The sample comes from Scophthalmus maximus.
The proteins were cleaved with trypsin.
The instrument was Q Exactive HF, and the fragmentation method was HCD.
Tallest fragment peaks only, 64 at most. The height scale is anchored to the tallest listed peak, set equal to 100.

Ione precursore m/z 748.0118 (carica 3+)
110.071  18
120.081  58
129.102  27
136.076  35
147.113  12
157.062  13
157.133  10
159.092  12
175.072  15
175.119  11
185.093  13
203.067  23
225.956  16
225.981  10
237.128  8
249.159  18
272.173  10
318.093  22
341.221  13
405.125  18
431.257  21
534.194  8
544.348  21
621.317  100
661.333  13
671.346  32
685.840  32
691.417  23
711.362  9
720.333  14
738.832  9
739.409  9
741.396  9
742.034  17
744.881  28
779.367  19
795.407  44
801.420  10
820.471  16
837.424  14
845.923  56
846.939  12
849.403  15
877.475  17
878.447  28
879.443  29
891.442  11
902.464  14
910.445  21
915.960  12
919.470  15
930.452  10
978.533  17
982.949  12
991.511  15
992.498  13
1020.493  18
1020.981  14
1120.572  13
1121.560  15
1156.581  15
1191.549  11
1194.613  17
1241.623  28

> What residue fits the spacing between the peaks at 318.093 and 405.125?
The residue matching the gap of 87.032 is serine (S), residue mass 87.032.

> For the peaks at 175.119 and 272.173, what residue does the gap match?
Spacing 97.054 -> proline (P), residue mass 97.053.

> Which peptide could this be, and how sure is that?
SDDSFTTFFSETGTGKYVPR - 99%

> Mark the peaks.
| m/z | ion |
|---|---|
| 120.081 | immonium F |
| 136.076 | immonium Y |
| 175.072 | a2 |
| 175.119 | y1 |
| 203.067 | b2 |
| 272.173 | y2 |
| 318.093 | b3 |
| 405.125 | b4 |
| 671.346 | y12(2+) |
| 744.881 | y13(2+) |
| 795.407 | y14(2+) |
| 820.471 | y7 |
| 837.424 | y15-NH3(2+) |
| 845.923 | y15(2+) |
| 877.475 | y8 |
| 910.445 | y16-H2O(2+) |
| 919.470 | y16(2+) |
| 978.533 | y9 |
| 1020.493 | y18(2+) |
| 1194.613 | y11 |

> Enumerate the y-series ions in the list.
y1, y2, y7, y8, y9, y11, y12, y13, y14, y15, y16 and y18.

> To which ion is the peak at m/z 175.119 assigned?
Peak m/z 175.119 -> y1: the last residue (R), charge 1+.

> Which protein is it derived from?
Tubulin alpha chain (SMAX5B_006948, A0A2U9AWB6), residues 94 to 113; number of other genes with the same peptide: 2.

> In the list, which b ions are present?
b2, b3 and b4.